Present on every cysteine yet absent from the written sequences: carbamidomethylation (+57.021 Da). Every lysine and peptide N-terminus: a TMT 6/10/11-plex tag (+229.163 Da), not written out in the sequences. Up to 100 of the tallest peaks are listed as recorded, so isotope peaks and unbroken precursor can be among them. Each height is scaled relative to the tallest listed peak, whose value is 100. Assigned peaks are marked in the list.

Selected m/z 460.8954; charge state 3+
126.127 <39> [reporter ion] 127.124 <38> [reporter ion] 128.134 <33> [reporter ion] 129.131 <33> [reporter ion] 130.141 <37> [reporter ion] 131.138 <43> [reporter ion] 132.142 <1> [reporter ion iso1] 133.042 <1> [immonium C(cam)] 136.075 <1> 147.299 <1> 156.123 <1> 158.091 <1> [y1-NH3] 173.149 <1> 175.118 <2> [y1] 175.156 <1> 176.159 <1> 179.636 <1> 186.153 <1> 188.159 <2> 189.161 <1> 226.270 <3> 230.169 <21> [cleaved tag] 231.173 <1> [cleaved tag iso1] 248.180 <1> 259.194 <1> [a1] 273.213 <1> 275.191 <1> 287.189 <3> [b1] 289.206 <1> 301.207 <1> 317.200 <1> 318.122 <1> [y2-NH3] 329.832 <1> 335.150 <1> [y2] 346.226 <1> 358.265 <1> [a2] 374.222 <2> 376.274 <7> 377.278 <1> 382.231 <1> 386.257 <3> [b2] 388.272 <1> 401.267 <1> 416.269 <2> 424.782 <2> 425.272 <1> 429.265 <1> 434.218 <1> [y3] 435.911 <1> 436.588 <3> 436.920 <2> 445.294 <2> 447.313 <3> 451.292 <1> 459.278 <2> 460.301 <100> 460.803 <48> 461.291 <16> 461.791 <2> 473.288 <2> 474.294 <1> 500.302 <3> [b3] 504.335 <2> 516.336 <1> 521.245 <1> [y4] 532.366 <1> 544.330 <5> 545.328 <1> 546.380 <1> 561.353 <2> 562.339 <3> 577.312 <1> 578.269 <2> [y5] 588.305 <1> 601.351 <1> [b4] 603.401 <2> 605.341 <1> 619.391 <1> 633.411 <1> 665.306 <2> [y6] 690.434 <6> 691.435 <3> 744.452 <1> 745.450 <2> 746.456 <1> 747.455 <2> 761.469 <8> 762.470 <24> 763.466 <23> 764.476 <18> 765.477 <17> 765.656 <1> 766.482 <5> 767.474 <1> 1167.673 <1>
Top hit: GVNTDSGSVCR
Est. probability: 0.90
Modifications: only the fixed ones; Formula: C51[13C]4H94N17[15N]O21S; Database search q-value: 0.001; Protein match: Xaa-Pro dipeptidase (PEPD, P12955); Position in protein: 149-159; Measured neutral mass: 1379.664 Da; Order taken from the database: none

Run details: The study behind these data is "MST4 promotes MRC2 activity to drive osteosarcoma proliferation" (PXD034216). Species: Homo sapiens. The sample: strain: SaOS-2; material: osteosarcoma cells; tmt mix: MST4 overexpression and empty vector control, three replicates each. The proteins underwent trypsin digestion. Note that the data were acquired on Orbitrap Fusion with HCD fragmentation.